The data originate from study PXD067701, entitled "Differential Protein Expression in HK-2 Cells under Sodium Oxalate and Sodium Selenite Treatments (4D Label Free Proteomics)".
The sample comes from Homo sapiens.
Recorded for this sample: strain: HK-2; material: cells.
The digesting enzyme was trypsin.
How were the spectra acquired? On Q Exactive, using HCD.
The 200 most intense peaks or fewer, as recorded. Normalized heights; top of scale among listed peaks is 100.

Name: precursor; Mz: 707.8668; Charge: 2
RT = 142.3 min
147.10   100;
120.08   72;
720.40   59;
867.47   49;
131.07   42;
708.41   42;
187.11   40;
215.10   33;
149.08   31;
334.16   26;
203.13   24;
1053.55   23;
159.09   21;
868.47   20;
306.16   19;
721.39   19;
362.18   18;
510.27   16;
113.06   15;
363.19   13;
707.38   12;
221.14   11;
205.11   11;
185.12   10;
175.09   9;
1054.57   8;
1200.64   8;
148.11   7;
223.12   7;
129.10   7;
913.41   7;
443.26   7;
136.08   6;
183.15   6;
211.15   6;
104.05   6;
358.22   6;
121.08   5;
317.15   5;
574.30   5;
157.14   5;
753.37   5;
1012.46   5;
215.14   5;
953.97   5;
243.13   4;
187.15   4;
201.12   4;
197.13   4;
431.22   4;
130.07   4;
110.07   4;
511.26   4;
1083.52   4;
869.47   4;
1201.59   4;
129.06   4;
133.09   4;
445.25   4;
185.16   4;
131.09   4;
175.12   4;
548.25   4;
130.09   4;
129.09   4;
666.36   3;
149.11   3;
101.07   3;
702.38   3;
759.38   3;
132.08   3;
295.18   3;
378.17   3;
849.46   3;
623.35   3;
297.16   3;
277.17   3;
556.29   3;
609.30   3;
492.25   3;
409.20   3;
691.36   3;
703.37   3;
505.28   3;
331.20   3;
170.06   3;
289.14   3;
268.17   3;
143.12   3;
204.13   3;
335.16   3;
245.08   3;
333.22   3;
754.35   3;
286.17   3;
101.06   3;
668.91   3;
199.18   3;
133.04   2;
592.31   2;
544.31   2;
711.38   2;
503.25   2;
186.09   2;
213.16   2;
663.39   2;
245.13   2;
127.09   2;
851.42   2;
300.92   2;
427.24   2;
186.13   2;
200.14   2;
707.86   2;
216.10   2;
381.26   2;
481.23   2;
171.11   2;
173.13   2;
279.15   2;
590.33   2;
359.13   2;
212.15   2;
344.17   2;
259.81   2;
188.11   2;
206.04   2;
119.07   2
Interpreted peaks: y3 at 363.19 | y4 at 510.27 | y5 at 623.35 | y6 at 720.40 | y7 at 867.47 | y8 at 1053.55 | y9 at 1200.64 | b2 at 215.10 | b3 at 362.18 | b4 at 548.25 | y1-H2O at 129.10 | y1-NH3 at 130.09 | y4-H2O at 492.25 | y6-H2O at 702.38 | y6-NH3 at 703.37 | y7-H2O at 849.46 | y9-NH3++ at 592.31 | b3-H2O at 344.17 | a2 at 187.11 | precursor++ at 707.86 | internal-FPI at 358.22 | internal-PIFSE at 574.30 | imm(F) at 120.08 | imm(W) at 159.09 | imm(F) isotope at 121.08 | y7 isotope at 868.47 | y7 2nd isotope at 869.47
Candidate: DVFWFPIFSEK
ID confidence: 99%
Matched intensity: 39%; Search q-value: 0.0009; Source protein: Procollagen-lysine,2-oxoglutarate 5-dioxygenase 2 (PLOD2, O00469); Location: 564-574; Taxon: Homo sapiens; Residues the ladder does not order: D1-V2, S9-K11